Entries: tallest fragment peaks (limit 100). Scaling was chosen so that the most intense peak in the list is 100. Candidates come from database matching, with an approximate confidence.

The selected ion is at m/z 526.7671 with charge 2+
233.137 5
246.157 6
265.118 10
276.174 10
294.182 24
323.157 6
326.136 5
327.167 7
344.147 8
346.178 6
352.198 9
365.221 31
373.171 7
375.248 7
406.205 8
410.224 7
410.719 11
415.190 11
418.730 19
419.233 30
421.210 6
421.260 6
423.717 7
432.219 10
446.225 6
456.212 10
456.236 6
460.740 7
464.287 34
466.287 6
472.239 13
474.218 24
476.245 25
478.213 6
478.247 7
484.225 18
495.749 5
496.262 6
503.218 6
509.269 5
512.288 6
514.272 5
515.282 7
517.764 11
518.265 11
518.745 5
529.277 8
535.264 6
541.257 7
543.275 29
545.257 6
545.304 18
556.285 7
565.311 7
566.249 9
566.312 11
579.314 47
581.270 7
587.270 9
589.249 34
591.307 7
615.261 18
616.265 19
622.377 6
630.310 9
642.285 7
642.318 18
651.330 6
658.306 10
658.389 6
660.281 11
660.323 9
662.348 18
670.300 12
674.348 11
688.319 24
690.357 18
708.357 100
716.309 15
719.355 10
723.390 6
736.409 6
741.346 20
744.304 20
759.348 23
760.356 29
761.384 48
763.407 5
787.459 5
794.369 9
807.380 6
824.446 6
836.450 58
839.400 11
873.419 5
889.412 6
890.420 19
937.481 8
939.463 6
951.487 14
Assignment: TDKEDVAFK
Match probability: 99%
Mods: none
Molecular formula: C46H73N11O17
Calculated monoisotopic mass: 1051.5186 Da
Explained intensity: 45%
Cleavages seen: 7 of 8
Source protein: Malate dehydrogenase, cytoplasmic (MDH1, P40925)
Protein's organism: Homo sapiens
Observed mass: 1051.520 Da
Cleavage: one end was not made by the enzyme
Stretches of unproven order: F8-K9
Peak assignments:
- y2, 294.182
- int. EDV-H2O, 326.136
- b3-H2O, 327.167
- int. EDV, 344.147
- y3, 365.221
- int. DKE, 373.171
- y7-NH3 2+, 410.224
- y7 2+, 418.730
- a4, 446.225
- b4-H2O, 456.212
- y4, 464.287
- int. KEDV, 472.239
- b4, 474.218
- y8 2+, 476.245
- precursor-H2O 2+, 517.764
- precursor-H2O 2+ isotope, 518.265
- y5, 579.314
- b5, 589.249
- a6, 660.323
- b6-H2O, 670.300
- b6, 688.319
- y6-H2O, 690.357
- y6, 708.357
- b7-H2O, 741.346
- b7, 759.348
- y7, 836.450
- y8, 951.487

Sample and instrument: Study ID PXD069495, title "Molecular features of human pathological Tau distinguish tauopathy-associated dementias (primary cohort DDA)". The origin of the sample is Homo sapiens. Sample conditions: material: cerebral cortex; clinical group: Alzheimer disease; extract: sarkosyl-insoluble fraction. The protease used was trypsin. Instrument for these spectra: timsTOF Pro.